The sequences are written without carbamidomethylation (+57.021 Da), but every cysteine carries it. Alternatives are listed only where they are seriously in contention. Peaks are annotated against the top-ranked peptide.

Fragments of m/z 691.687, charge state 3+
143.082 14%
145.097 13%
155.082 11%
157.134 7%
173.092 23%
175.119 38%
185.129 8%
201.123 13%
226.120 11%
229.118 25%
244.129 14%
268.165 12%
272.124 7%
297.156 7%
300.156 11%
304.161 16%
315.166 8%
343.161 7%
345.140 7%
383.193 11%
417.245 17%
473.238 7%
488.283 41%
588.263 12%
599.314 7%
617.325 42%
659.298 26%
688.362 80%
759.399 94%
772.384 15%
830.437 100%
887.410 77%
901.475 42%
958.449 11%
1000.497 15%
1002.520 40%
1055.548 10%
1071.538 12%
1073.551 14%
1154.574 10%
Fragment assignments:
ion	m/z
internal AA	143.082
internal AT-CO	145.097
internal AT-H2O	155.082
internal AI-CO	157.134
internal AT	173.092
y1	175.119
internal AI	185.129
internal ID-CO	201.123
internal ID	229.118
internal DK	244.129
internal AAE	272.124
b3-H2O	297.156
internal DAI	300.156
y2	304.161
b3	315.166
internal AAAE	343.161
internal GTDA	345.140
y3	417.245
b5	473.238
y4	488.283
b6	588.263
y5-H2O	599.314
y5	617.325
b7	659.298
y6	688.362
y7	759.399
b8	772.384
y8	830.437
b9	887.410
y9	901.475
b10	1000.497
y10	1002.520
y11-H2O	1055.548
b11	1071.538
y11	1073.551
b12-H2O	1154.574
Sequence: ADKGTDAIDLATAAAAEAIER (prob. 99%)
Chemical formula: C86H145N25O34
Backbone bonds with an ion: 17 of 20
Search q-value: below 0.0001
Measured neutral mass: 2072.039 Da
Residues whose order the peaks leave open: A1-K3, G4-T5

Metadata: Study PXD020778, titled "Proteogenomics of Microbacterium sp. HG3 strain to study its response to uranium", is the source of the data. Source species: Microbacterium sp. Recorded for this sample: strain: HG3. Enzymatic digestion was performed using trypsin. Instrument: Q Exactive HF.